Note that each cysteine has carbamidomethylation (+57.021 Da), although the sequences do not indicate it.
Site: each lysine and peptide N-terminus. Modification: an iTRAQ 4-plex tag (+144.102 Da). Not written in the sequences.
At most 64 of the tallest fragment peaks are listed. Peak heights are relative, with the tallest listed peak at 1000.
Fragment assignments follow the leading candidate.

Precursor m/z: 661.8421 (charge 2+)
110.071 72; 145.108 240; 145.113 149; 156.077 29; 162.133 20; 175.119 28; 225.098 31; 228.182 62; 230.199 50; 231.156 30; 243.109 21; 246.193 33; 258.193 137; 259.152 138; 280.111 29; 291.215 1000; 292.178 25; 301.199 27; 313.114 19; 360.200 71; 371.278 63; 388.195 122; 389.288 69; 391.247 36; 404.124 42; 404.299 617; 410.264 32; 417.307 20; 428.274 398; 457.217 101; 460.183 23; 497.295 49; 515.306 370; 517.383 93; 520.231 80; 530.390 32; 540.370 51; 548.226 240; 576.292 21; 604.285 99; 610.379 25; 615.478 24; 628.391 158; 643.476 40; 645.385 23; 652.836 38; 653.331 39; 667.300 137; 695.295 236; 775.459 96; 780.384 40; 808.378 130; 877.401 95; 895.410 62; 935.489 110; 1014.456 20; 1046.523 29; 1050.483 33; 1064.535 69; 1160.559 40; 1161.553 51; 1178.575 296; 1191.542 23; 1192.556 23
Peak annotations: y1 +K (291.215), y2 +H (428.274), y3 +S (515.306), y4 +L (628.391), y5 +F (775.459), y6 +C (935.489), y7 +E (1064.535), b1 +N (259.152), b2 +E (388.195), b3 +C (548.226), b4 +F (695.295), b5 +L (808.378), b6 +S (895.410), y2-H2O (410.264), y3-H2O (497.295), y4-H2O (610.379), y7-H2O (1046.523), b6-H2O (877.401), b7-H2O (1014.456), a1 (231.156), a2 (360.200), a3 (520.231), a4 (667.300), a5 (780.384), prec-H2O^2 (652.836), prec-NH3^2 (653.331), internal SH (225.098), imm H (110.071), cleaved tag (145.108)
Top candidate: NECFLSHK
Match confidence: confident, 99%
Close rivals: none
Mods: only the fixed ones
Elemental formula: C52[13C]6H91N15[15N]2O16S
Monoisotopic mass: 1321.6692 Da
Share of listed intensity explained: 63%
Bond coverage: 7 of 7
Source protein: Albumin (ALB, P02769)
Location: 123-130

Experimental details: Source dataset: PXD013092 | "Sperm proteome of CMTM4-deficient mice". Sample from Mus musculus. Sample conditions: material: sperm; itraq mix: Cmtm4 knockout and wild type. Protease for the digest: trypsin. The instrument was Q Exactive.